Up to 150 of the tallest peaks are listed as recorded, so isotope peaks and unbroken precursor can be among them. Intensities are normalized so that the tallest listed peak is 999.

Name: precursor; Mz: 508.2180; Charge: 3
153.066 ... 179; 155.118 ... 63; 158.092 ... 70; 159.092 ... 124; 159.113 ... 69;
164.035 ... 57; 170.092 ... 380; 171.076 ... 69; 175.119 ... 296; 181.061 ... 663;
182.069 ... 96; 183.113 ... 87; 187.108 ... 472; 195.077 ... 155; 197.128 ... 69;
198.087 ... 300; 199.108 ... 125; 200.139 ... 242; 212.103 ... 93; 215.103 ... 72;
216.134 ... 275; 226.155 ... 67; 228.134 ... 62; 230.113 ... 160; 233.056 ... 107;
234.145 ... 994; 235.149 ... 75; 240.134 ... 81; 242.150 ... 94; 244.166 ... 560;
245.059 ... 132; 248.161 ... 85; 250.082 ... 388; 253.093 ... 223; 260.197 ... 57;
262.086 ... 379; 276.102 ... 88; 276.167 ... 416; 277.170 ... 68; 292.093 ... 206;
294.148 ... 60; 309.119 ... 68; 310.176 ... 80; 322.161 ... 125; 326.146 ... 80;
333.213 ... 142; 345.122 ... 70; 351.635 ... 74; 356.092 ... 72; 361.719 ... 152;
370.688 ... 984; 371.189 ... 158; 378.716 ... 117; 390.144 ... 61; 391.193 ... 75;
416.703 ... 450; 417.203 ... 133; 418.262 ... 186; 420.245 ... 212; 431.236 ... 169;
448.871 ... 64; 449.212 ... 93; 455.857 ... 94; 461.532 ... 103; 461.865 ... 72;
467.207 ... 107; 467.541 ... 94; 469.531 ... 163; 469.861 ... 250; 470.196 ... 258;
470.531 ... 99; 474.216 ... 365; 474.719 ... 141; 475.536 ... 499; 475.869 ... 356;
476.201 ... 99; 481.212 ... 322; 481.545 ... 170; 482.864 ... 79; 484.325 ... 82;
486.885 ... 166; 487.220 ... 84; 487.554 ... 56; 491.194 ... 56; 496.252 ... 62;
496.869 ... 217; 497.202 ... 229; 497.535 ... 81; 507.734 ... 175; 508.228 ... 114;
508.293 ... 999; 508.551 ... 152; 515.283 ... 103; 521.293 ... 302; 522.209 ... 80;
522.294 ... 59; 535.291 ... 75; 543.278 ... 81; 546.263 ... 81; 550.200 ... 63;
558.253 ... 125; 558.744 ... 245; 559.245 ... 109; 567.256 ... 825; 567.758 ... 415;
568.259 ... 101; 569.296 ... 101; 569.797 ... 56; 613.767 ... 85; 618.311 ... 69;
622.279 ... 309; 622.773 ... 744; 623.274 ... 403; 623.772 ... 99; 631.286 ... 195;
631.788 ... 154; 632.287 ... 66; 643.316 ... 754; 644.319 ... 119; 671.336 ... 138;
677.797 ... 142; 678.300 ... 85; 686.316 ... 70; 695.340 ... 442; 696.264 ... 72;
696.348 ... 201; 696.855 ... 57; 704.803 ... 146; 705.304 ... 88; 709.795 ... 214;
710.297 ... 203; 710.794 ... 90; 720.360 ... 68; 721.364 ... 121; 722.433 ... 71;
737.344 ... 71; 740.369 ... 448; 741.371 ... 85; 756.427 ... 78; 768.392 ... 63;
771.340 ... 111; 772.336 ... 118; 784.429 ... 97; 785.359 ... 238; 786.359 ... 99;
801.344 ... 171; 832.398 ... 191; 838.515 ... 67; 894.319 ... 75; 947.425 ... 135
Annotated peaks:
234.145: y2
333.213: y3
420.245: y4
521.293: y5
695.340: y6
832.398: y7
416.703: y7(2+)
947.425: y8
474.216: y8(2+)
567.256: y9(2+)
631.286: y10(2+)
704.803: y11(2+)
262.086: b2
390.144: b3
216.134: y2-H2O
558.253: y9-H2O(2+)
558.744: y9-NH3(2+)
622.279: y10-H2O(2+)
622.773: y10-NH3(2+)
198.087: b2-CH4SO
245.059: b2-NH3
326.146: b3-CH4SO
486.885: p-CH4SO(3+)
159.092: Imm-W
235.149: y2+i
417.203: y7(2+)+i
474.719: y8(2+)+i
487.220: p-CH4SO(3+)+i
487.554: p-CH4SO(3+)+2i
522.294: y5+i
559.245: y9-NH3(2+)+i
567.758: y9(2+)+i
568.259: y9(2+)+2i
623.274: y10-NH3(2+)+i
623.772: y10-NH3(2+)+2i
631.788: y10(2+)+i
632.287: y10(2+)+2i
696.348: y6+i
705.304: y11(2+)+i
Best hit: NM(+15.99)QWDHC(+71.04)TSVSK
Conf.: 90%
Other possibilities: none close
Modified residues: oxidation on M2 and propionamide on C7; Molecular formula: C62H95N19O22S2; Cleavages seen: 10 of 11; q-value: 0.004; Neutral mass: 1521.632 Da

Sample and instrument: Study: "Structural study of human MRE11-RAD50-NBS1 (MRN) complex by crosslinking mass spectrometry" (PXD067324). Sampled organism(s): Homo sapiens. Sample conditions: material: purified recombinant MRN complex with ATM and DNA; strain: Expi293F (expression host); treatment: BS3 crosslinking with 80 bp dsDNA, ATP and ATM; extract: in-gel trypsin digest. Protease: trypsin. What were the spectra measured on? Orbitrap Exploris 480. Processing: isotope clusters collapsed and converted to charge 1; other peaks left as measured.